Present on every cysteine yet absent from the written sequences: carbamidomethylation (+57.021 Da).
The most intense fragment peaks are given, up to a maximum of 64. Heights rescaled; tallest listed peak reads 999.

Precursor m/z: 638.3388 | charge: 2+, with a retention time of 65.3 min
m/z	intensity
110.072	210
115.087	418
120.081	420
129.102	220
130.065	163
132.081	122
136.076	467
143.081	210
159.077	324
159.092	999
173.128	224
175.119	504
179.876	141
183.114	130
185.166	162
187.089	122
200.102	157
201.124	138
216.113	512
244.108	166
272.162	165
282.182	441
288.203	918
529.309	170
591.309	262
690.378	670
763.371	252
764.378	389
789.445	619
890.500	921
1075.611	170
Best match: AAGWTVVTSDLR 99%
Chemical formula: C56H90N16O18
Theoretical neutral mass: 1274.6619 Da
Explained intensity: 63%
Cleavages seen: 8 of 11
Residues the ladder does not order: T8-D10
Interpreted peaks:
- 115.087: a2
- 143.081: b2
- 159.092: immonium W
- 173.128: internal TV-CO
- 175.119: y1
- 183.114: internal TV-H2O
- 200.102: b3
- 201.124: internal TV
- 216.113: internal GW-CO
- 244.108: internal GW
- 288.203: y2
- 591.309: y5
- 690.378: y6
- 789.445: y7
- 890.500: y8

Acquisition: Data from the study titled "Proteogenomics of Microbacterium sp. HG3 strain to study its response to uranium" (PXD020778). Sample from Microbacterium sp. Sample conditions: strain: HG3. Protease for the digest: trypsin. Instrument of acquisition: Q Exactive HF.